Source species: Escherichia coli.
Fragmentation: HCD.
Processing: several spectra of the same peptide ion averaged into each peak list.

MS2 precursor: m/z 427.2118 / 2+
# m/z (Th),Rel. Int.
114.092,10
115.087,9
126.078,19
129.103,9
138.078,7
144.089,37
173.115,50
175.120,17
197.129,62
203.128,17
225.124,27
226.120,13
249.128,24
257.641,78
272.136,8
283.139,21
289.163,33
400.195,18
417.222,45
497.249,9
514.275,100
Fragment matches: 175.120 (y1 +R); 289.163 (y2 +N); 417.222 (y3 +Q); 514.275 (y4 +P); 257.641 (y4^2+); 225.124 (b2 +Q[-17.0265]L); 272.136 (y2-17); 400.195 (y3-17); 497.249 (y4-17); 249.128 (y4-17^2+); 197.129 (a2); 226.120 (int. PQ)
Best candidate: Q[-17.0265]LDPQNR [99%]
Modified residues: cyclisation to pyroglutamate on Q1
Molecular formula: C35H56N12O13
Monoisotopic mass: 852.4090 Da
Matched intensity: 71%
Backbone bonds with an ion: 5 of 6
From protein: Biosynthetic arginine decarboxylase (speA, P21170)
Residues: 462-468
Residues whose order the peaks leave open: Q1-L2